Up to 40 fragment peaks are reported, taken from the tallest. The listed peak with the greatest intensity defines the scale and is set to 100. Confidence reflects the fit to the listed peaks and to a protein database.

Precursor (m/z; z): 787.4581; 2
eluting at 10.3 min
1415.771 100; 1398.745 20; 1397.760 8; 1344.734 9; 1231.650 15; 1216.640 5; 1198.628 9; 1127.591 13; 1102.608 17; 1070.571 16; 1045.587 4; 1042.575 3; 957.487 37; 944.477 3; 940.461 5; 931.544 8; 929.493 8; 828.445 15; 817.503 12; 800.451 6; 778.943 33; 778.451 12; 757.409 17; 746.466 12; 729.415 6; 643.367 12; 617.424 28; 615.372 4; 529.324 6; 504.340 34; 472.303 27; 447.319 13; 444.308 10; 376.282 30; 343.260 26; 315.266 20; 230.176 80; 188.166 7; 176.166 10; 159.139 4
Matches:
* (tmt)-LEGNNAELGAK(tmt) - high, 99%
PTMs: a TMT 6/10/11-plex tag on the N-terminus and a TMT 6/10/11-plex tag on K11
Calculated mass: 1572.8877 Da
Mass error: +8.8 ppm
Intensity explained: 65%
Backbone bonds with an ion: 10 of 10
Protein: Succinate--CoA ligase [ADP-forming] subunit beta (sucC, P0A838)
Taxon: Escherichia coli
Observed mass: 1572.902 Da
Assigned peaks:
1415.771 100 "?"; 1398.745 20 "?"; 1397.760 8 "?"; 1344.734 9 "?"; 1231.650 15 "y10"; 1216.640 5 "?"; 1198.628 9 "b10"; 1127.591 13 "b9"; 1102.608 17 "y9"; 1070.571 16 "b8"; 1045.587 4 "y8"; 1042.575 3 "a8"; 957.487 37 "b7"; 944.477 3 "?"; 940.461 5 "b7-NH3"; 931.544 8 "y7"; 929.493 8 "a7"; 828.445 15 "b6"; 817.503 12 "y6"; 800.451 6 "a6"; 778.943 33 "prec-NH3++"; 778.451 12 "prec-H2O++"; 757.409 17 "b5"; 746.466 12 "y5"; 729.415 6 "a5"; 643.367 12 "b4"; 617.424 28 "y4"; 615.372 4 "a4"; 529.324 6 "b3"; 504.340 34 "y3"; 472.303 27 "b2"; 447.319 13 "y2"; 444.308 10 "a2"; 376.282 30 "y1"; 343.260 26 "b1"; 315.266 20 "a1"; 230.176 80 "?"; 188.166 7 "?"; 176.166 10 "?"; 159.139 4 "?"

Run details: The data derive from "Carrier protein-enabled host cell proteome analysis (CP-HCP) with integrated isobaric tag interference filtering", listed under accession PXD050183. Sample organism: Escherichia coli. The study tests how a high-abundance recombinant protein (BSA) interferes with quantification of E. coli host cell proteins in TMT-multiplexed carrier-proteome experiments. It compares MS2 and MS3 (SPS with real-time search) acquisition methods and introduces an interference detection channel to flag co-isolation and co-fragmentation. Conditions of this sample: strain: DH5-alpha; material: cell lysate digest; medium: LB broth. Protein digestion was performed with trypsin. Fragmentation was carried out by HCD, with Orbitrap Fusion as the instrument.